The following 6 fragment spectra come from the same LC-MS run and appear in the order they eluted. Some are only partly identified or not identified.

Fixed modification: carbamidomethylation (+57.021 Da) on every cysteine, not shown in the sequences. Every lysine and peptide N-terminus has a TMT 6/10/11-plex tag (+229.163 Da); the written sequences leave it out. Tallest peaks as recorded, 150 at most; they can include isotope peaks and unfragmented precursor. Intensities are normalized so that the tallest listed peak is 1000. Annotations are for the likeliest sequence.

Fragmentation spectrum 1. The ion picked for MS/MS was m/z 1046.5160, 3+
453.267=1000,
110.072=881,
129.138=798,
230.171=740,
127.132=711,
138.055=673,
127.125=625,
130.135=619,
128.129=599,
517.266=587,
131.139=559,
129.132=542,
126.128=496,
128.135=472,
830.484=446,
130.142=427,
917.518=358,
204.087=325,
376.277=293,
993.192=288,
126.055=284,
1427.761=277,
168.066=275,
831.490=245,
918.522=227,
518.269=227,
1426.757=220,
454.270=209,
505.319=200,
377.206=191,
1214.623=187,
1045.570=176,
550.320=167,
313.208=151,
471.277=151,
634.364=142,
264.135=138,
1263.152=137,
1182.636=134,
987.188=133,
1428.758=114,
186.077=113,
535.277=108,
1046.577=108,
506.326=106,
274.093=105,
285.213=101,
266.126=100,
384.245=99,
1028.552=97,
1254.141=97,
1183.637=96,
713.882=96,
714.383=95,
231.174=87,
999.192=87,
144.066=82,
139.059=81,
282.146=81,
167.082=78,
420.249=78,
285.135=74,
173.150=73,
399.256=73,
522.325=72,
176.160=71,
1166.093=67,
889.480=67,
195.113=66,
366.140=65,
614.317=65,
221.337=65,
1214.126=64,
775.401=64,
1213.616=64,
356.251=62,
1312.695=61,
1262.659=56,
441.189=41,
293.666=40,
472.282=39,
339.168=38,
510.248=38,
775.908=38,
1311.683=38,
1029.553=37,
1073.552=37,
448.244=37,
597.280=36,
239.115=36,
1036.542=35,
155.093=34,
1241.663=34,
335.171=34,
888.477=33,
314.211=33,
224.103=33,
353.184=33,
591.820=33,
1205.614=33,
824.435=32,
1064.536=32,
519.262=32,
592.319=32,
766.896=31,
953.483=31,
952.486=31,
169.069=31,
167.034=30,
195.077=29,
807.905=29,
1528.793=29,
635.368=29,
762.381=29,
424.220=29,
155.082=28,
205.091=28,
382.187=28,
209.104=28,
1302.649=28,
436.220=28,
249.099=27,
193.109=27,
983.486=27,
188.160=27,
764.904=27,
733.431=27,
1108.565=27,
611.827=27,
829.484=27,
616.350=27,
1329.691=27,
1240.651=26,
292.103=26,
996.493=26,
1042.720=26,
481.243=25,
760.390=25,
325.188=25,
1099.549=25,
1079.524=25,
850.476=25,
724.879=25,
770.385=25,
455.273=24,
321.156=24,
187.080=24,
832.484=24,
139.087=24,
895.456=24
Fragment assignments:
110.072  Imm-H
126.128  reporter ion
127.125  reporter ion
127.132  reporter ion
128.129  reporter ion
128.135  reporter ion
129.132  reporter ion
129.138  reporter ion
130.135  reporter ion
130.142  reporter ion
131.139  reporter ion
230.171  tag ion
231.174  tag ion 13C
264.135  internal PPS-H2O
282.146  internal PPS
339.168  internal PPSG
353.184  internal PPSA
376.277  y(1)+
377.206  b(1)+
382.187  internal PFH
384.245  b(2)-CH4SO+
420.249  a(2)+
424.220  internal PPSAA
436.220  internal PPPSG
448.244  b(2)+
505.319  y(2)+
506.326  y(2)+ 13C
510.248  internal PFHQ
517.266  b(3)-H3PO4+
518.269  b(3)-H3PO4+ 13C
591.820  y(8)++
592.319  y(8)++ 13C
597.280  internal PFHQS
614.317  b(4)-H3PO4+
616.350  y(3)-H2O+
634.364  y(3)+
635.368  y(3)+ 13C
713.882  y(10)++
714.383  y(10)++ 13C
733.431  y(4)+
830.484  y(5)+
831.490  y(5)+ 13C
895.456  b(7)-H3PO4+
917.518  y(6)+
918.522  y(6)+ 13C
952.486  b(8)-H3PO4+
953.483  b(8)-H3PO4+ 13C
1028.552  y(7)-NH3+
1029.553  y(7)-NH3+ 13C
1064.536  y(18)-NH3++
1182.636  y(8)+
1183.637  y(8)+ 13C
1213.616  y(21)++
1214.126  y(21)++ 13C
1311.683  y(9)-H2O+
1329.691  y(9)+
1426.757  y(10)+
1427.761  y(10)+ 13C
1428.758  y(10)+ 13C2
Potential peptides: {"M[Oxidation]AS[Phospho]PPPSGPPSAAHTPFHQSPVEEK": "95%"}
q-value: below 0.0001 | Residues the ladder does not order: S3-P4, P5-T15, H18-Q19

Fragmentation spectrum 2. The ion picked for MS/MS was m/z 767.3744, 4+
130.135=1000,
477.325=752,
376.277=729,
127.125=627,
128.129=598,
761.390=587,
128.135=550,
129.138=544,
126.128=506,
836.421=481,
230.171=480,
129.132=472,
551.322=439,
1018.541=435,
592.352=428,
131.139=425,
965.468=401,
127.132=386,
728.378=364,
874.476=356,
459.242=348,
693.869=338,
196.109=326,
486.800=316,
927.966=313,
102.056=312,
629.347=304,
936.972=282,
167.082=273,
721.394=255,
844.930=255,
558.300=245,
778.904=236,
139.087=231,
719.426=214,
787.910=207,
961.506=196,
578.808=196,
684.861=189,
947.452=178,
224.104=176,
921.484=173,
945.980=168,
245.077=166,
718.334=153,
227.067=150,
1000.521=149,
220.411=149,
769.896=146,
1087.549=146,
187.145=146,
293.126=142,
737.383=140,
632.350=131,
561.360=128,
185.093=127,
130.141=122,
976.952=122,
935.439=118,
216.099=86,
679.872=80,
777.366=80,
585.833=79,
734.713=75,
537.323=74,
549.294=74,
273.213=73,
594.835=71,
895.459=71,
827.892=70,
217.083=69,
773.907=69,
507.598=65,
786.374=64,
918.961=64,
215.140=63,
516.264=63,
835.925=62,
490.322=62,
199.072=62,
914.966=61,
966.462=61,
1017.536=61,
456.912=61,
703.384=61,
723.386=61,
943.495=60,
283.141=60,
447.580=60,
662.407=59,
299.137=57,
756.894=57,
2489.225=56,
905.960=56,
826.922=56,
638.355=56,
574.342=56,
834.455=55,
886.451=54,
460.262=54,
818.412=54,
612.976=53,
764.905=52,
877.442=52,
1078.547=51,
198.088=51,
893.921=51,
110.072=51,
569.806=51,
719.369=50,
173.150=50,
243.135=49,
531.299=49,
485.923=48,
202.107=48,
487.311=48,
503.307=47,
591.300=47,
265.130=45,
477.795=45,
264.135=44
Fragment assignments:
102.056  Imm-E
126.128  reporter ion
127.125  reporter ion
127.132  reporter ion
128.129  reporter ion
128.135  reporter ion
129.132  reporter ion
129.138  reporter ion
130.135  reporter ion
130.141  reporter ion
131.139  reporter ion
230.171  tag ion
376.277  y(1)+
459.242  b(2)+
477.325  y(2)+
477.795  b(5)-H2O++
486.800  b(5)++
516.264  b(3)+
551.322  b(6)++
574.342  y(3)-H2O+
585.833  b(7)-H3PO4++
592.352  y(3)+
629.347  b(8)-H3PO4++
693.869  b(9)-H3PO4++
703.384  y(4)-H2O+
721.394  y(4)+
737.383  b(10)-H3PO4++
777.366  b(10)-H2O++
786.374  b(10)++
787.910  b(11)-H3PO4++
818.412  y(5)-H2O+
827.892  b(11)-H2O++
836.421  y(5)+
844.930  b(12)-H3PO4++
893.921  b(12)++
895.459  b(13)-H3PO4++
935.439  b(13)-H2O++
945.980  b(14)-H3PO4++
947.452  y(6)-H2O+
965.468  y(6)+
966.462  y(6)+ 13C
1078.547  y(7)+
Potential peptides: {"NDGVKES[Phospho]SESTNTTIEDEDTK": "50%", "NDGVKESS[Phospho]ESTNTTIEDEDTK": "45%"}
The peaks do not settle the modification site.

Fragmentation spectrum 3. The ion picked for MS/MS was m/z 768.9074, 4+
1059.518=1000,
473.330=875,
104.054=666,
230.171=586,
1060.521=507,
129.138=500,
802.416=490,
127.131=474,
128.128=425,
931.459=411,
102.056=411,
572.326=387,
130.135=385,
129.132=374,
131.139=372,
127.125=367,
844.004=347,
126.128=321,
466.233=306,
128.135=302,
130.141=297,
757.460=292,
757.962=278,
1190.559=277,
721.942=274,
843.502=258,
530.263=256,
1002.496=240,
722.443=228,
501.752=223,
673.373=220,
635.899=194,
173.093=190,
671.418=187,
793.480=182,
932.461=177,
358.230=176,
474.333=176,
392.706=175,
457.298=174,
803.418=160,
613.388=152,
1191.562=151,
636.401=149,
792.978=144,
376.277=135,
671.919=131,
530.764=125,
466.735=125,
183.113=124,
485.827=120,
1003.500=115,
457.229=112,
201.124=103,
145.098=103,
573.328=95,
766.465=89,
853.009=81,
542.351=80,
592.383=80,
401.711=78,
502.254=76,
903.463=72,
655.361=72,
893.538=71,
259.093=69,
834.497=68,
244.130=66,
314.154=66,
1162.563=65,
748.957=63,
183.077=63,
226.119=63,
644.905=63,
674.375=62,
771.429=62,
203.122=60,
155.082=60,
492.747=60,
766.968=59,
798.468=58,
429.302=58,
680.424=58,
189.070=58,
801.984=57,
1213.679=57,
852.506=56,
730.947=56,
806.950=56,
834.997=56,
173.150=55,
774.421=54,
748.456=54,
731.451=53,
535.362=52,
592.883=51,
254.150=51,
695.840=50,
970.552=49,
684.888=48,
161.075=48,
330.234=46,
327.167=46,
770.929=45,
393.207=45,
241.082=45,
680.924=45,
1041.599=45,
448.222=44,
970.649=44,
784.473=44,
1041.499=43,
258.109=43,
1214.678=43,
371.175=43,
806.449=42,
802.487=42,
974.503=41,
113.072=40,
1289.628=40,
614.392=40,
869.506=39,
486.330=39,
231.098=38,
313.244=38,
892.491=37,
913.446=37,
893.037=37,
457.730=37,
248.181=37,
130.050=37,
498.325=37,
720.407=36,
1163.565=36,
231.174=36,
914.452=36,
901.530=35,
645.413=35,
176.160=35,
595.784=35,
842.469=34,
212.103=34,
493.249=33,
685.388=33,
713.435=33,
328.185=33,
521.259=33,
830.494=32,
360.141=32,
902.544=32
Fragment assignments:
102.056  Imm-E
104.054  Imm-M
126.128  reporter ion
127.125  reporter ion
127.131  reporter ion
128.128  reporter ion
128.135  reporter ion
129.132  reporter ion
129.138  reporter ion
130.135  reporter ion
130.141  reporter ion
131.139  reporter ion
145.098  internal TA-CO
155.082  internal TA-H2O
161.075  internal GM-CO
173.093  internal TA
183.113  internal VT-H2O
189.070  internal GM
201.124  internal VT
226.119  internal TAA-H2O
230.171  tag ion
231.098  internal TE
231.174  tag ion 13C
241.082  internal EE-H2O
244.130  internal TAA
258.109  internal EAG
259.093  internal EE
330.234  a(1)+
358.230  b(1)+
360.141  internal TEE
376.277  y(1)+
429.302  a(2)+
457.298  b(2)+
473.330  y(2)+
474.333  y(2)+ 13C
485.827  y(5)-H3PO4++
486.330  y(5)-H3PO4++ 13C
535.362  y(6)-H3PO4++
542.351  y(3)-H3PO4+
572.326  b(3)+
573.328  b(3)+ 13C
592.383  y(7)-H3PO4++
592.883  y(7)-H3PO4++ 13C
613.388  y(4)-H3PO4+
614.392  y(4)-H3PO4+ 13C
635.899  y(8)-H3PO4++
636.401  y(8)-H3PO4++ 13C
655.361  b(4)-H2O+
671.418  y(9)-H3PO4++
671.919  y(9)-H3PO4++ 13C
673.373  b(4)+
674.375  b(4)+ 13C
684.888  y(8)++
685.388  y(8)++ 13C
720.407  y(9)++
721.942  y(10)-H3PO4++
722.443  y(10)-H3PO4++ 13C
757.460  y(11)-H3PO4++
757.962  y(11)-H3PO4++ 13C
770.929  y(10)++
771.429  y(10)++ 13C
774.421  a(5)+
792.978  y(12)-H3PO4++
793.480  y(12)-H3PO4++ 13C
802.416  b(5)+
803.418  b(5)+ 13C
806.449  y(11)++
806.950  y(11)++ 13C
843.502  y(13)-H3PO4++
844.004  y(13)-H3PO4++ 13C
892.491  y(13)++
893.037  y(14)-H3PO4++
893.538  y(14)-H3PO4++ 13C
903.463  a(6)+
913.446  b(6)-H2O+
914.452  b(6)-H2O+ 13C
931.459  b(6)+
932.461  b(6)+ 13C
970.649  y(5)-H3PO4+
974.503  a(7)+
1002.496  b(7)+
1003.500  b(7)+ 13C
1041.499  b(8)-H2O+
1059.518  b(8)+
1060.521  b(8)+ 13C
1162.563  a(9)+
1163.565  a(9)+ 13C
1190.559  b(9)+
1191.562  b(9)+ 13C
1289.628  b(10)+
Potential peptides: {"QVDTEEAGMVTAATASNVKAS[Phospho]PK": "99%"}
Residues the ladder does not order: T11-A12, S16-S21

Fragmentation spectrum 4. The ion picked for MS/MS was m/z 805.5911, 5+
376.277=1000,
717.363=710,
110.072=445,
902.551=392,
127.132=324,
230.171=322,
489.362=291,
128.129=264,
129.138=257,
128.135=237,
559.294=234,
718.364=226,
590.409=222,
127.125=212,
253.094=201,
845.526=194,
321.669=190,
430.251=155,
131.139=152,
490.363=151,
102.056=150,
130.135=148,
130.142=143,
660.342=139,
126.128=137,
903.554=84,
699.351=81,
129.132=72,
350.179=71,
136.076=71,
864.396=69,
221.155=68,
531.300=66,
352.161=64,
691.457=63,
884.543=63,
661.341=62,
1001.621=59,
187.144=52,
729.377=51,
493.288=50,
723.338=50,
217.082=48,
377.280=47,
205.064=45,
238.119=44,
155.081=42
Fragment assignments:
102.056  Imm-E
110.072  Imm-H
126.128  reporter ion
127.125  reporter ion
127.132  reporter ion
128.129  reporter ion
128.135  reporter ion
129.132  reporter ion
129.138  reporter ion
130.135  reporter ion
130.142  reporter ion
131.139  reporter ion
155.081  internal GP
205.064  internal GM[Oxidation]
217.082  internal SE
230.171  tag ion
253.094  internal HD
352.161  internal HDV
376.277  y(1)+
377.280  y(1)+ 13C
430.251  b(2)+
489.362  y(2)+
490.363  y(2)+ 13C
531.300  a(3)+
559.294  b(3)+
590.409  y(3)+
660.342  b(4)+
661.341  b(4)+ 13C
691.457  y(4)+
699.351  b(5)-H2O+
717.363  b(5)+
718.364  b(5)+ 13C
845.526  y(6)+
864.396  b(6)+
884.543  y(7)-H2O+
902.551  y(7)+
903.554  y(7)+ 13C
1001.621  y(8)+
Potential peptides: {"AEETGM[Oxidation]SSEDDGLPRS[Phospho]PPEM[Oxidation]SLLHDVGPGTTIK": "40%", "AEETGM[Oxidation]S[Phospho]SEDDGLPRSPPEM[Oxidation]SLLHDVGPGTTIK": "20%", "AEETGM[Oxidation]SS[Phospho]EDDGLPRSPPEM[Oxidation]SLLHDVGPGTTIK": "15%", "AEETGM[Oxidation]SSEDDGLPRSPPEM[Oxidation]S[Phospho]LLHDVGPGTTIK": "10%"}
The peaks do not settle the modification site.

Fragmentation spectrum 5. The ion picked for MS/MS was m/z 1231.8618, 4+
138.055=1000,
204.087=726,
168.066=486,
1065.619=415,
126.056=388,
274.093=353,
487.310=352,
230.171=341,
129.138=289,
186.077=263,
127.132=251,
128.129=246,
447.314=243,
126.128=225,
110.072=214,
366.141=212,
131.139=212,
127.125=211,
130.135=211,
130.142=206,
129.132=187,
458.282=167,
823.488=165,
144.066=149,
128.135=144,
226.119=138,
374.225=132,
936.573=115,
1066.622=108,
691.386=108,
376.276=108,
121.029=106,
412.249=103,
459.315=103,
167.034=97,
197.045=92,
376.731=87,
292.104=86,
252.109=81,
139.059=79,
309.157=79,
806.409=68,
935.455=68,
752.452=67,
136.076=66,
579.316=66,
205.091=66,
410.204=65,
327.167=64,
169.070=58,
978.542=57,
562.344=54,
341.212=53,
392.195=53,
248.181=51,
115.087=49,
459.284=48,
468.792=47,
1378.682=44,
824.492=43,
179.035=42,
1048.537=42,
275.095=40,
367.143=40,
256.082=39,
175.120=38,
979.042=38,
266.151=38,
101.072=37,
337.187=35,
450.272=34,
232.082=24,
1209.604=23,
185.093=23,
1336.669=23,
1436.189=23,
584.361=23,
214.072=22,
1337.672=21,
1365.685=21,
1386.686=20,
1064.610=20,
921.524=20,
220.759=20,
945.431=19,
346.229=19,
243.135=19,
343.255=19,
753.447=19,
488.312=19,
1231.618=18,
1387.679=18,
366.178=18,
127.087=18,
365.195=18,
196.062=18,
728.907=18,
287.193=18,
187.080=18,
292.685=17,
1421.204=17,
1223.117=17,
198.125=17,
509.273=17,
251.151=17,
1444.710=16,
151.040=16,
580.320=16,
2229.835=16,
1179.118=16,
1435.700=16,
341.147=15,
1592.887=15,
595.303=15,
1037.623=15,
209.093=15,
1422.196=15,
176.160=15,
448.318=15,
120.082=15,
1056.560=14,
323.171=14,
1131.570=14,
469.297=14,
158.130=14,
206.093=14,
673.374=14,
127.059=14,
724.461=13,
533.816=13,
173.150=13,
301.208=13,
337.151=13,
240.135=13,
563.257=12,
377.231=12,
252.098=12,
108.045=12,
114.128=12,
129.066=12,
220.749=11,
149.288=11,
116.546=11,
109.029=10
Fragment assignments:
101.072  Imm-Q
110.072  Imm-H
126.128  reporter ion
127.125  reporter ion
127.132  reporter ion
128.129  reporter ion
128.135  reporter ion
129.132  reporter ion
129.138  reporter ion
130.135  reporter ion
130.142  reporter ion
131.139  reporter ion
230.171  tag ion
240.135  internal PAA
266.151  internal PPA
287.193  b(1)+
309.157  internal PQT-H2O
327.167  internal PQT
337.187  y(4)-H2O++
346.229  a(2)+
365.195  internal IHN
374.225  b(2)+
376.276  y(1)+
447.314  y(2)+
448.318  y(2)+ 13C
450.272  internal PPAAL
459.315  a(3)+
487.310  b(3)+
488.312  b(3)+ 13C
562.344  y(3)+
579.316  internal PPAALE
580.320  internal PPAALE 13C
584.361  b(4)+
673.374  y(4)-H2O+
691.386  y(4)+
724.461  a(6)+
752.452  b(6)+
806.409  y(5)+
823.488  b(7)+
824.492  b(7)+ 13C
921.524  b(16)++
935.455  y(6)+
936.573  b(8)+
978.542  b(17)++
979.042  b(17)++ 13C
1037.623  a(9)+
1048.537  y(7)+
1065.619  b(9)+
1066.622  b(9)+ 13C
1131.570  y(8)-H3PO4+
Potential peptides: {"GSLPPAALEPQTTVIHNPVDGIKESSDS[Phospho]TNTT[Phospho]IEDEDAK": "10%", "GSLPPAALEPQTTVIHNPVDGIKES[Phospho]SDSTNTT[Phospho]IEDEDAK": "10%", "GSLPPAALEPQTTVIHNPVDGIKESS[Phospho]DSTNTT[Phospho]IEDEDAK": "10%", "GSLPPAALEPQTTVIHNPVDGIKES[Phospho]SDS[Phospho]TNTTIEDEDAK": "5%"}
The peaks do not settle the modification site.

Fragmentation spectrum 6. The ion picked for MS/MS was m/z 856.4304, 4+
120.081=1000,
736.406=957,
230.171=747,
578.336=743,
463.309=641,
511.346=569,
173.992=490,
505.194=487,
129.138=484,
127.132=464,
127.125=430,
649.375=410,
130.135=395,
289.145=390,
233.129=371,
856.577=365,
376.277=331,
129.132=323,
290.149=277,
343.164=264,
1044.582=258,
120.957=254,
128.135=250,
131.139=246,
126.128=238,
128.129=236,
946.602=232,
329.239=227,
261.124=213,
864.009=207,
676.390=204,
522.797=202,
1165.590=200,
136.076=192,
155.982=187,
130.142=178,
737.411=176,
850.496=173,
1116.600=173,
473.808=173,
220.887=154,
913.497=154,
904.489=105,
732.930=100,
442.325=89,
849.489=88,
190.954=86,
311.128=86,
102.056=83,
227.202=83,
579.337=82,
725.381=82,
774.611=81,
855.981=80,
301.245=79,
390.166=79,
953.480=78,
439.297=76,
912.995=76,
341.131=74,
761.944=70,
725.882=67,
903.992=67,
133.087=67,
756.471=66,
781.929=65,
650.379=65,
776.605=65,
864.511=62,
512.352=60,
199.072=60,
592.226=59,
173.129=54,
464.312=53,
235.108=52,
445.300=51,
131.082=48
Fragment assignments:
102.056  Imm-E
120.081  Imm-F
126.128  reporter ion
127.125  reporter ion
127.132  reporter ion
128.129  reporter ion
128.135  reporter ion
129.132  reporter ion
129.138  reporter ion
130.135  reporter ion
130.142  reporter ion
131.139  reporter ion
136.076  Imm-Y
230.171  tag ion
233.129  internal PY-CO
261.124  internal PY
301.245  a(1)+
329.239  b(1)+
376.277  y(1)+
390.166  internal PYE
439.297  b(6)-H3PO4++
442.325  b(2)+
445.300  y(2)-H2O+
463.309  y(2)+
464.312  y(2)+ 13C
505.194  internal PYED
511.346  b(3)-H3PO4+
512.352  b(3)-H3PO4+ 13C
522.797  b(7)-H3PO4++
578.336  y(3)+
579.337  y(3)+ 13C
649.375  y(4)+
650.379  y(4)+ 13C
676.390  b(10)-H3PO4++
725.381  b(10)++
725.882  b(10)++ 13C
732.930  b(11)-H3PO4++
736.406  y(5)+
737.411  y(5)+ 13C
781.929  b(11)++
849.489  y(6)+
912.995  b(15)-H3PO4++
913.497  b(15)-H3PO4++ 13C
953.480  b(15)-NH3++
1044.582  b(7)-H3PO4+
Potential peptides: {"VLS[Phospho]PLRS[Phospho]PPLLGSESPYEDFLSADSK": "99%"}
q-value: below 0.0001 | Residues the ladder does not order: S3-L10, G12-F20

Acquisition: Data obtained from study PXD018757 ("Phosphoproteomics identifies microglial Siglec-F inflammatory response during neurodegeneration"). Taxon: Mus musculus. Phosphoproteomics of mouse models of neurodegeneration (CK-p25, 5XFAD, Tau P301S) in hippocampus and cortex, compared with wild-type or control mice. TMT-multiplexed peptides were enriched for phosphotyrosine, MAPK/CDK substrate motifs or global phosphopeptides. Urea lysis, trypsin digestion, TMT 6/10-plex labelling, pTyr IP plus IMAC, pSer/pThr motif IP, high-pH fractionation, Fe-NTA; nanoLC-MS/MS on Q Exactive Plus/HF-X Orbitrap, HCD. Conditions of this sample: method: TMT labelled, phosphopeptide enrichment, LC-MS/MS. The protease used was trypsin. Fragmented using HCD.